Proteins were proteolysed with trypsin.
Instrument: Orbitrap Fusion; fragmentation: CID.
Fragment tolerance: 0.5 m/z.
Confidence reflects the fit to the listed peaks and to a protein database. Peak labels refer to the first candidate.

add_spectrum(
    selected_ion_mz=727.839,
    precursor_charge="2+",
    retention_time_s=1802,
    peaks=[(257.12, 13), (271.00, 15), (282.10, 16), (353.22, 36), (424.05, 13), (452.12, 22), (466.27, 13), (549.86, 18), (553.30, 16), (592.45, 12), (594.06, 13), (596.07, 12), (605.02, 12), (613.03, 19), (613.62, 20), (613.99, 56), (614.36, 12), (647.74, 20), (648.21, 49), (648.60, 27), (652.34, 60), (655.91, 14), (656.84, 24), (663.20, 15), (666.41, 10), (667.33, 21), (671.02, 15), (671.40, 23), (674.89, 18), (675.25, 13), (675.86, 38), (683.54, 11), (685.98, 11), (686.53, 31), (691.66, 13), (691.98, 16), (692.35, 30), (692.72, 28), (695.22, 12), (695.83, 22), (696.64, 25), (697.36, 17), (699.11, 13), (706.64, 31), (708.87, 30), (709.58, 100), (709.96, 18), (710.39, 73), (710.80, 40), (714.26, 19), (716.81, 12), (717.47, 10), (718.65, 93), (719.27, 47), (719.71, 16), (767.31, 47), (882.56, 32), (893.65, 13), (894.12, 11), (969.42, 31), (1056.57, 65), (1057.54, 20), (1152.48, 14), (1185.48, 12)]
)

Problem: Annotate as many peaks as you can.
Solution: y3 (466.27), y4 (652.34), y5 (767.31), y6 (882.56), y7 (969.42), y8 (1056.57), y10^2 (656.84), y11^2 (692.35), b3 (271.00), b10 (1152.48), precursor-H2O^2 (718.65), y8 iso1 (1057.54)

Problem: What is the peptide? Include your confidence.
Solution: AAQQSSDDWYKR
Estimated probability: 99%
Not ruled out: nothing close

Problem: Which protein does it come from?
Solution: Membrane-associated protein VIPP1, chloroplastic (VIPP1, O80796), residues 134 to 145; number of other genes with the same peptide: 3.

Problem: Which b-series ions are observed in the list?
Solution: b3 and b10.

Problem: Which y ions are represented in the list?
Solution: y3, y4, y5, y6, y7, y8, y10 and y11.

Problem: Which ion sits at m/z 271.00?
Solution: That peak, m/z 271.00, is b3: the first 3 residues (AAQ), charge 1+.